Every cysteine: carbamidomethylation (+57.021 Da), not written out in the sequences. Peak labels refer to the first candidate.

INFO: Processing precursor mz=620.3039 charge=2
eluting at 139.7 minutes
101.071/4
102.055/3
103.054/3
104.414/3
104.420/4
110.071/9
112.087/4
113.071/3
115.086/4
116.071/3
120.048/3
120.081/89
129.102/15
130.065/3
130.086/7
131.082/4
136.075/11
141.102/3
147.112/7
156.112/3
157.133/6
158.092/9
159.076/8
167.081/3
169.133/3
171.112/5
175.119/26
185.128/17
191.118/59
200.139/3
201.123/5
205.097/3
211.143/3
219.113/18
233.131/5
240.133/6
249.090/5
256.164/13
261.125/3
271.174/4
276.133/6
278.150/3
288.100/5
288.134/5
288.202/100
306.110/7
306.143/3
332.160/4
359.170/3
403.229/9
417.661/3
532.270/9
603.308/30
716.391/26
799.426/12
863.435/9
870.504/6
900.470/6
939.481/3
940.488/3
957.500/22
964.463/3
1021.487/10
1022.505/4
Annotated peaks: 102.055 -> Imm-E; 112.087 -> Imm-R-17; 120.081 -> Imm-F; 131.082 -> GT-28 internal; 157.133 -> LA-28 internal; 158.092 -> y1-17; 159.076 -> GT internal; 175.119 -> y1; 185.128 -> LA internal; 191.118 -> a2; 205.097 -> FG internal; 219.113 -> b2; 233.131 -> M[+15.9949]L-28 internal; 249.090 -> TM[+15.9949] internal; 261.125 -> M[+15.9949]L internal; 271.174 -> y2-17; 276.133 -> b3; 288.100 -> GTM[+15.9949]-18 internal; 288.134 -> FGT-18 internal; 288.202 -> y2; 306.110 -> GTM[+15.9949] internal; 306.143 -> FGT internal; 332.160 -> M[+15.9949]LA internal; 359.170 -> b4-18; 403.229 -> y3; 532.270 -> y4; 603.308 -> y5; 716.391 -> y6; 799.426 -> y7-64; 863.435 -> y7; 900.470 -> y8-64; 957.500 -> y9-64; 1021.487 -> y9
Best candidate: AFGTM[+15.9949]LAEDIR
Posterior probability: 0.99
Modifications: oxidation on M5
Precursor mass error: -2.6 ppm
Share of listed intensity explained: 78%
Protein: Small ribosomal subunit protein uS3 (rpsC, Q7WRB9)
Protein positions: 28-38
Protein's organism: Bordetella bronchiseptica
Observed mass: 1238.593 Da
Order not shown by the fragments: A1-F2

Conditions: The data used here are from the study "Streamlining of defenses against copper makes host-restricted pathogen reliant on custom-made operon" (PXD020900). Sample origin: Bordetella bronchiseptica. The sample: material: cells; medium: Stainer-Scholte medium. The protein sample was treated with trypsin for digestion. Spectra were acquired on Q Exactive.